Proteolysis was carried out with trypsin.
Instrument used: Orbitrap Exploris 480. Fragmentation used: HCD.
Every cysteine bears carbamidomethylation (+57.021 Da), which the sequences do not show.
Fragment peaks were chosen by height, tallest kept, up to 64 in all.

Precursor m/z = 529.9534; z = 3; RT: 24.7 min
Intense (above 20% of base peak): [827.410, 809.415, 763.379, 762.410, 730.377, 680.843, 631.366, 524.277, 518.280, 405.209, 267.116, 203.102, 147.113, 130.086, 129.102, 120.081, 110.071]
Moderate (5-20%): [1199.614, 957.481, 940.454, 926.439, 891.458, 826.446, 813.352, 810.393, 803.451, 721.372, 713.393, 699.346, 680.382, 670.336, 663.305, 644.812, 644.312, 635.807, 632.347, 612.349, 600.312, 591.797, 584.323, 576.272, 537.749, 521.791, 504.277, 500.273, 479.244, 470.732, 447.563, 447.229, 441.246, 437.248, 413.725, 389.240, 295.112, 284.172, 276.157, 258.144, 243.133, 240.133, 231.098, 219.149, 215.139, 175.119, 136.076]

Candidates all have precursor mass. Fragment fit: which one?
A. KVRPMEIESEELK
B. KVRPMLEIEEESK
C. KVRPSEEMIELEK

The answer is C. Per candidate, the matched b and y ions number 8 for A, 4 for B and 16 for C.

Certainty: 0.99
Interpreted peaks: y(1)-H2O = 129.102, y(1)-NH3 = 130.086, y(1) = 147.113, internal-IE-CO = 215.139, internal-IE = 243.133, y(2)-H2O = 258.144, y(2) = 276.157, y(3) = 389.240, b(7)-NH3++ = 405.209, b(7)++ = 413.725, b(8)-NH3++ = 470.732, b(8)++ = 479.244, y(4)-H2O = 500.273, y(4) = 518.280, parent-NH3+++ = 524.277, b(10)-NH3++ = 591.797, b(10)++ = 600.312, y(5) = 631.366, b(6)-NH3 = 680.382, y(11)++ = 680.843, b(12)++ = 721.372, y(12)++ = 730.377, y(6) = 762.410, b(7)-NH3 = 809.415, b(7) = 826.446, y(7) = 891.458, b(8)-NH3 = 940.454, b(8) = 957.481, b(10) = 1199.614